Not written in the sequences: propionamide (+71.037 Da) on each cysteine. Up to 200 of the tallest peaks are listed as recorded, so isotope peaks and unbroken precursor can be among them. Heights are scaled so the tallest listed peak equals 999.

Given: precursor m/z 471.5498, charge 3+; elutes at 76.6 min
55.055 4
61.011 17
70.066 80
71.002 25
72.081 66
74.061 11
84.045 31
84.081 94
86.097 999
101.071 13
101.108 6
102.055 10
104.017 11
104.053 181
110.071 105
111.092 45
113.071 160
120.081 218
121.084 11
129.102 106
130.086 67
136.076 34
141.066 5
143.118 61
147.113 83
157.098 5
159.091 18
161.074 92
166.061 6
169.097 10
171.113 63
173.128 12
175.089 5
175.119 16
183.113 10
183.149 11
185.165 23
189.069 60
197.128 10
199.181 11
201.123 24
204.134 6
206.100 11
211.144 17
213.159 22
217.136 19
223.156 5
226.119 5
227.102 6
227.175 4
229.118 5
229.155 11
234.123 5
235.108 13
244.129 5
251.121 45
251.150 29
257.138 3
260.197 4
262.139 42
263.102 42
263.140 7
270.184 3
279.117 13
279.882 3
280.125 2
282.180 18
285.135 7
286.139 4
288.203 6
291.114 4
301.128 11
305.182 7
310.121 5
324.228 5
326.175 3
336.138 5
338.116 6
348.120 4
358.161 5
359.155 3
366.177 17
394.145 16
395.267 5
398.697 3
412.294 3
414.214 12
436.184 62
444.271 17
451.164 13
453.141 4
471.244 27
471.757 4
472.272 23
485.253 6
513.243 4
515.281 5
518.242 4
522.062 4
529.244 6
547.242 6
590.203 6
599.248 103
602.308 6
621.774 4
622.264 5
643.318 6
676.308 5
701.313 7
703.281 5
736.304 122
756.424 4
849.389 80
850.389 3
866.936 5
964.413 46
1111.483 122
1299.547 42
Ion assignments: {"147.113": "y1", "74.061": "y1^2", "262.139": "y2", "436.184": "y3", "599.248": "y4", "736.304": "y5", "849.389": "y6", "964.413": "y7", "1111.483": "y8", "1299.547": "y10", "171.113": "b2", "129.102": "y1-H2O", "130.086": "y1-NH3", "244.129": "y2-H2O", "547.242": "y8-H2O^2", "398.697": "b7-H2O^2", "143.118": "a2", "161.074": "int(GM-CO)", "189.069": "int(GM)", "201.123": "int(DL-CO)", "223.156": "int(LH-CO)", "229.118": "int(DL)", "235.108": "int(FD-CO)", "251.121": "int(MF-CO)", "251.150": "int(LH)", "263.102": "int(FD)", "279.117": "int(MF)", "301.128": "int(HY)", "310.121": "int(YC-CO)", "336.138": "int(GMF)", "338.116": "int(YC)", "366.177": "int(DLH)", "394.145": "int(MFD)", "414.214": "int(LHY)", "451.164": "int(GMFD)", "453.141": "int(YCD)", "513.243": "int(FDLH)", "590.203": "int(HYCD)", "84.081": "imm K-NH3", "86.097": "imm L/I", "101.108": "imm K", "104.053": "imm M", "110.071": "imm H", "120.081": "imm F", "136.076": "imm Y", "121.084": "imm F 13C", "263.140": "y2 13C", "850.389": "y6 13C"}
Possible peptides: {"LGMFDLHYCDK": "confident"}
Modifications: only the fixed ones
Formula: C63H93N15O18S2
Calculated mass: 1411.6264 Da
Precursor mass error: +0.8 ppm
Matched intensity: 77%
Source protein: Alpha-1-antiproteinase (SERPINA1, P34955)
Protein positions: 246-256

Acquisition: The biological material was derived from Homo sapiens. Sample details: strain: SH-SY5Y; material: cell lysate tryptic digest (pooled, untreated cells); treatment: none (unconverted control digest); dose: none. Enzymatic digestion was performed using trypsin. Mass spectrometer: Q Exactive.